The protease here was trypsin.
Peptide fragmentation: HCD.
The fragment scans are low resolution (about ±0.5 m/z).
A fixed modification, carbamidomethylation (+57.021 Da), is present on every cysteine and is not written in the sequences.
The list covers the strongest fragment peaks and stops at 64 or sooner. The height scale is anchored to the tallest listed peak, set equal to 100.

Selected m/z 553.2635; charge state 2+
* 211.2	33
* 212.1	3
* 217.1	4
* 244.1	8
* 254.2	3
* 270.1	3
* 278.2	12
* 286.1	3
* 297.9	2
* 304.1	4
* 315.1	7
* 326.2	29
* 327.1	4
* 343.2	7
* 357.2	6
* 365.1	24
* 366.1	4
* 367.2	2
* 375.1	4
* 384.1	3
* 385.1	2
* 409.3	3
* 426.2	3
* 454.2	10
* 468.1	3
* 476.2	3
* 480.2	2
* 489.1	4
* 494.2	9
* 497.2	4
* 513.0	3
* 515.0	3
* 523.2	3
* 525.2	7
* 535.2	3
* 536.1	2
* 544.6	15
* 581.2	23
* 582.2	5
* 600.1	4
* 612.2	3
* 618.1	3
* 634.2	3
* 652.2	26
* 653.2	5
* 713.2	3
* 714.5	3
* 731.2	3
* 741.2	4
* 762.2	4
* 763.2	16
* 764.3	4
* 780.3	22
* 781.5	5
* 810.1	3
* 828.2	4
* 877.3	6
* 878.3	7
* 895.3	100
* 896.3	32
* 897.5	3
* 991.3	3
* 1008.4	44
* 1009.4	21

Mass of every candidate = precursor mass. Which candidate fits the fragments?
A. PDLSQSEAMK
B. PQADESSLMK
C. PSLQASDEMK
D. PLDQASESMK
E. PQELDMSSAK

Pick D, PLDQASESMK.

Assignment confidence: 0.99
Ions assigned:
m/z 895.3: y8
m/z 1008.4: y9
m/z 211.2: b2
m/z 896.3: y8 iso1
m/z 326.2: b3
m/z 652.2: y6
m/z 365.1: y3
m/z 581.2: y5
m/z 780.3: y7
m/z 1009.4: y9 iso1
m/z 763.2: y7-NH3
m/z 278.2: y2
m/z 454.2: b4
m/z 494.2: y4
m/z 525.2: b5
m/z 878.3: y8-NH3
m/z 877.3: y8-H2O
m/z 582.2: y5 iso1
m/z 781.5: y7 iso1
m/z 653.2: y6 iso1
m/z 497.2: a5
m/z 762.2: y7-H2O
m/z 741.2: b7
m/z 366.1: y3 iso1
m/z 764.3: y7-NH3 iso1
m/z 476.2: y4-H2O
m/z 991.3: y9-NH3
m/z 426.2: a4
m/z 612.2: b6
m/z 634.2: y6-H2O